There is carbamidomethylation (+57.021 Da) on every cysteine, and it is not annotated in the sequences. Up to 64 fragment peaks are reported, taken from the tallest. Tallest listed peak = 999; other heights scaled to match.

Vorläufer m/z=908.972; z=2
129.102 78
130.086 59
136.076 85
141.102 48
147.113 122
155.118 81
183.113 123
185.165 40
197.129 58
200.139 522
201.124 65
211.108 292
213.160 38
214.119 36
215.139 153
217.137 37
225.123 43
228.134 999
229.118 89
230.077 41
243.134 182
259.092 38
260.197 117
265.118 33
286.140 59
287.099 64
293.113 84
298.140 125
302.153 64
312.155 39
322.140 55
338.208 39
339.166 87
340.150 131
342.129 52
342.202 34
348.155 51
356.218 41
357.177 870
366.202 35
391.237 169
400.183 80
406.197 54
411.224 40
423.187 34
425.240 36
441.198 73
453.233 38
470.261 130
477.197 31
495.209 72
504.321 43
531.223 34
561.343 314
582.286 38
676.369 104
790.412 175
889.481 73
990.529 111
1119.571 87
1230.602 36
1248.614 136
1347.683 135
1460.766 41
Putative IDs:
- NLEIVEETVNDGLMLK (0.99)
Matched intensity: 84%; Cleavages seen: 14 of 15; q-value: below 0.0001; Observed mass: 1815.929 Da
Annotated peaks:
129.102: y1-H2O
130.086: y1-NH3
147.113: y1
183.113: TV-H2O internal
185.165: IV-CO internal
200.139: a2
201.124: TV internal
211.108: b2-NH3
213.160: IV internal
214.119: VN internal
215.139: LE-CO internal
225.123: LE-H2O internal
228.134: b2
229.118: VE internal
230.077: ND internal
243.134: LE internal
259.092: EE internal
260.197: y2
286.140: DGL internal
287.099: NDG internal
302.153: GLM internal
338.208: LEI-H2O internal
339.166: b3-H2O
340.150: b3-NH3
342.202: EIV internal
356.218: LEI internal
357.177: b3
391.237: y3
400.183: NDGL internal
453.233: b4-NH3
470.261: b4
504.321: y4
561.343: y5
676.369: y6
790.412: y7
889.481: y8
990.529: y9
1119.571: y10
1230.602: y11-H2O
1248.614: y11
1347.683: y12
1460.766: y13

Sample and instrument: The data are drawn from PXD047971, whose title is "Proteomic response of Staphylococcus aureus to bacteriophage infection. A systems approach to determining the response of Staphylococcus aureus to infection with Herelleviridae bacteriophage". The biological material was derived from Staphylococcus aureus. Conditions of this sample: strain: SA191REV (sequence type 239); material: cells; medium: LB. For digestion, trypsin was used. Analysis was carried out on Q Exactive HF.